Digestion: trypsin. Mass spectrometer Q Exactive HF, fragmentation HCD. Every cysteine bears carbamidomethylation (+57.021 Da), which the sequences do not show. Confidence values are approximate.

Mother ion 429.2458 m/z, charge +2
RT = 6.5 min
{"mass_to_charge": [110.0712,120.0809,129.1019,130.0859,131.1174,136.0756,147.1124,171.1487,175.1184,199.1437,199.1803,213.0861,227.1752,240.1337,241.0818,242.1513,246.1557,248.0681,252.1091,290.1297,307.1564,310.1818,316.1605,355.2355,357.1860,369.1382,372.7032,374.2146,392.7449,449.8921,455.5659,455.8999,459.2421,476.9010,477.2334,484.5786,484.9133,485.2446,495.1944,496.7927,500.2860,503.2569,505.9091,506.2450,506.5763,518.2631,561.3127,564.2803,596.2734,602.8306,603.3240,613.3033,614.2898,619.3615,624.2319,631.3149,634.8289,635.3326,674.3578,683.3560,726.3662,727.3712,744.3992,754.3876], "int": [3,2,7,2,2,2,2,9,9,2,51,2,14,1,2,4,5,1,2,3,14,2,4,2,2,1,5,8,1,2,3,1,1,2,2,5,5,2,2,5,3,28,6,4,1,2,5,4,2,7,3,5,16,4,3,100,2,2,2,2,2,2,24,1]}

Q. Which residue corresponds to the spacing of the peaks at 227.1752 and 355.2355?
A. They sit 128.0603 apart, and that matches glutamine (Q) (residue mass 128.0586).

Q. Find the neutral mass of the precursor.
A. 856.477 Da, i.e. (m/z − 1.00728) × 2.

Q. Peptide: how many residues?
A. The peptide has 7 residues.

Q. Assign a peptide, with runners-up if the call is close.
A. LLQEQAR
Confidence: 99%
Other possibilities: none close

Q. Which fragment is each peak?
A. {"175.1184": "y1", "199.1803": "a2", "227.1752": "b2", "242.1513": "internal LQ", "246.1557": "y2", "307.1564": "y5-H2O++", "316.1605": "y5++", "355.2355": "b3", "357.1860": "y3-NH3", "372.7032": "y6++", "374.2146": "y3", "485.2446": "y4-H2O", "503.2569": "y4", "613.3033": "y5-H2O", "614.2898": "y5-NH3", "631.3149": "y5", "727.3712": "y6-NH3", "744.3992": "y6"}

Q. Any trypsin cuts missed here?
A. None.